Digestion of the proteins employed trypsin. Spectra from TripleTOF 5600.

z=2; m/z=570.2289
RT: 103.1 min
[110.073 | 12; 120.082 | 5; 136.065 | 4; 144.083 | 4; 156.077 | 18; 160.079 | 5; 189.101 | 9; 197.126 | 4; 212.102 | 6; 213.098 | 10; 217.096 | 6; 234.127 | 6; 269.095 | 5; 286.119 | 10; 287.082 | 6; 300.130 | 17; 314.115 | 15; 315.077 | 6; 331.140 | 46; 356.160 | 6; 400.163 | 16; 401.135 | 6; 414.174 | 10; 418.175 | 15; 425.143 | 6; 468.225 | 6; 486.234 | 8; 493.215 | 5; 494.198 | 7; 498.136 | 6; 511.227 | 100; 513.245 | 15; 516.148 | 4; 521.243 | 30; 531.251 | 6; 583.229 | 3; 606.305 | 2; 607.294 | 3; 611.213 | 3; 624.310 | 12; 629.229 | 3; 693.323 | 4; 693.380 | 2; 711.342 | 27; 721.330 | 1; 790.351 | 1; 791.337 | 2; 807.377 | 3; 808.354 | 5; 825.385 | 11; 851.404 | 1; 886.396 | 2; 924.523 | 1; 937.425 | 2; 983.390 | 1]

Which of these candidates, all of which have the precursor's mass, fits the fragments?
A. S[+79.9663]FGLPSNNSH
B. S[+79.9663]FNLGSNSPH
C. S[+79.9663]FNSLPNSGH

Option C.

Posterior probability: 0.99
Identified fragments:
ion	m/z
y5	511.227
b3-H3PO4	331.140
parent-H3PO4²⁺	521.243
y7	711.342
y1	156.077
y3	300.130
b4-H3PO4	418.175
y6	624.310
imm. H	110.073
y8	825.385
y4	414.174
y2	213.098
y5-NH3	494.198
b5-H3PO4	531.251
b4-H2O	498.136
b2	315.077
int(PN)	212.102
a2	287.082
b2-H3PO4	217.096
y5-H2O	493.215
imm. F	120.082
y8-NH3	808.354
b4	516.148
y8-H2O	807.377
b5	629.229
y6-H2O	606.305